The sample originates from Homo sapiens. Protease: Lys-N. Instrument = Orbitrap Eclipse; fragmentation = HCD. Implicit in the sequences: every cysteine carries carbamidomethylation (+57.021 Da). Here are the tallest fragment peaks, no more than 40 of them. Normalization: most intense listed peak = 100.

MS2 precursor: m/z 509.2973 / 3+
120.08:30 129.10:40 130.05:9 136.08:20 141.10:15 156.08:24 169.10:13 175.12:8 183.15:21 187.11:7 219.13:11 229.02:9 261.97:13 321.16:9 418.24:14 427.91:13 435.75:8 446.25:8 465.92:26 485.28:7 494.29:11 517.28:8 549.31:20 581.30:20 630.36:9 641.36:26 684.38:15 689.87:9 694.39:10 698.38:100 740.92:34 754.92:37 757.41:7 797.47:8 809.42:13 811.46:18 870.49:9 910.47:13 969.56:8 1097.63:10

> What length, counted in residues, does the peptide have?
It contains 13 residues.

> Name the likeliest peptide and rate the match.
KKELEEIVQPIIS [very high, 99%]

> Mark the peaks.
b2++ at 129.10, y2 at 219.13, b7++ at 435.75, b8++ at 485.28, b9++ at 549.31, b6 at 757.41, b7 at 870.49, b8 at 969.56, b9 at 1097.63
Probable co-eluting peptide: KSTLVHSLFLTDLYKDR, charge 4, m/z 509.78; its peaks: y1 at 175.12, y3 at 418.24, y4 at 581.30, y5 at 694.39, y6 at 809.42, y7 at 910.47